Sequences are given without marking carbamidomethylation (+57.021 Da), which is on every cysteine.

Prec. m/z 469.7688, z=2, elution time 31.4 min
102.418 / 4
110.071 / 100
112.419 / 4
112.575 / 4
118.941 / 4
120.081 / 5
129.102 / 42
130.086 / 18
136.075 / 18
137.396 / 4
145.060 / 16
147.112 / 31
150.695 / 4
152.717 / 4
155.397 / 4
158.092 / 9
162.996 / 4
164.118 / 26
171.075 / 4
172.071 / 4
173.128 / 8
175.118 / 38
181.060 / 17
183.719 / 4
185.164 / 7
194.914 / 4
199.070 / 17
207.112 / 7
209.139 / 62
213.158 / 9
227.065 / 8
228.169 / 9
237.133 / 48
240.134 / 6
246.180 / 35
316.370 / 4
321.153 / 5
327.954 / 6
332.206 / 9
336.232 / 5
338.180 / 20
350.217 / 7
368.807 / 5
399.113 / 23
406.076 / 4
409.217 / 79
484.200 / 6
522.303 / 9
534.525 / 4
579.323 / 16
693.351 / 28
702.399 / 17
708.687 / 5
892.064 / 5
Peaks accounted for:
* 147.112 = y_1 +K
* 246.180 = y_2 +V
* 702.399 = y_6
* 237.133 = b_2 +HV
* 350.217 = b_3 +I
* 693.351 = b_6 +VED
* 129.102 = y_1-H2O
* 130.086 = y_1-NH3
* 228.169 = y_2-H2O
* 332.206 = b_3-H2O
* 209.139 = a_2
* 185.164 = internal-VI-CO
* 213.158 = internal-VI
* 110.071 = H immonium
Possible sequences:
1. HVIVEDVK | 90%
Molecular formula: C42H71N11O13
Precursor error: -0.2 ppm
Bond coverage: 4 of 7
Protein's organism: Brugia malayi
Neutral mass: 937.523 Da

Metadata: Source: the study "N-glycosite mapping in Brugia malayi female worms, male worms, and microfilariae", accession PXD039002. Derived from Brugia malayi. Sample details: material: whole worms; time: adult female; treatment: PNGase F deglycosylation in 18O water; extract: total tryptic peptides (no enrichment). Cleavage enzyme: trypsin. Spectra were recorded on Q Exactive using HCD fragmentation.